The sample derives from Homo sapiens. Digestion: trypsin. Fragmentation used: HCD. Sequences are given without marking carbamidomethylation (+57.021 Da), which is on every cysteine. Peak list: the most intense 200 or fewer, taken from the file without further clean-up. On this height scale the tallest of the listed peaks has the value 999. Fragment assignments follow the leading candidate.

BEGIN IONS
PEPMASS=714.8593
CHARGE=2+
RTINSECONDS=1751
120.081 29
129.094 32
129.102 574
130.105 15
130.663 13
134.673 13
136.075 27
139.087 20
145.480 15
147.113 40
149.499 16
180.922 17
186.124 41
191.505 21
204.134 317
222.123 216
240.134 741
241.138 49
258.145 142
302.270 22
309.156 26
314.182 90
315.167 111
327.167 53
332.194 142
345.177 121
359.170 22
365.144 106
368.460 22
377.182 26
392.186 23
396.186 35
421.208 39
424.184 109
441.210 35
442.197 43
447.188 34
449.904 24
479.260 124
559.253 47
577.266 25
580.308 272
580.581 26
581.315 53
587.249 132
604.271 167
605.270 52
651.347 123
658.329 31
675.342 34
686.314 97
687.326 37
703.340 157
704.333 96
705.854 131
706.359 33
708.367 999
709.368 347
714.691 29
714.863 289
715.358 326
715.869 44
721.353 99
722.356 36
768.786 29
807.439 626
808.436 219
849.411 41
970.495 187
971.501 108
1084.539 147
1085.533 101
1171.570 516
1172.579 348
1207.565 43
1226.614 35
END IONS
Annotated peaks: 120.08 imm F, 129.10 y1-H2O+, 130.11 y1-H2O+ isotope, 136.08 imm Y, 147.11 y1+, 186.12 y2-H2O+, 204.13 y2+, 240.13 b2-H2O+, 241.14 b2-H2O+ isotope, 258.15 b2+, 314.18 y3-H2O+, 315.17 y3-NH3+, 327.17 b3-H2O+, 332.19 y3+, 345.18 b3+, 365.14 int SNY, 377.18 int NYV, 441.21 b4-H2O+, 442.20 b4-NH3+, 479.26 y4+, 580.31 y5+, 581.32 y5+ isotope, 604.27 b5-H2O+, 605.27 b5-H2O+ isotope, 651.35 y6+, 703.34 b6-H2O+, 704.33 b6-NH3+, 705.85 parent-H2O++, 706.36 parent-H2O++ isotope, 708.37 y7+, 709.37 y7+ isotope, 714.86 parent++, 721.35 b6+, 722.36 b6+ isotope, 807.44 y8+, 808.44 y8+ isotope, 849.41 b8+, 970.50 y9+, 971.50 y9+ isotope, 1084.54 y10+, 1171.57 y11+, 1172.58 y11+ isotope, 1207.57 b11-H2O+
Peptide: EKSNYVGATFQGK
Confidence: 99%
Modified residues: none | Chemical formula: C63H97N17O21 | Backbone bonds with an ion: 11 of 12 | Organism: Homo sapiens | Precursor neutral mass: 1427.704 Da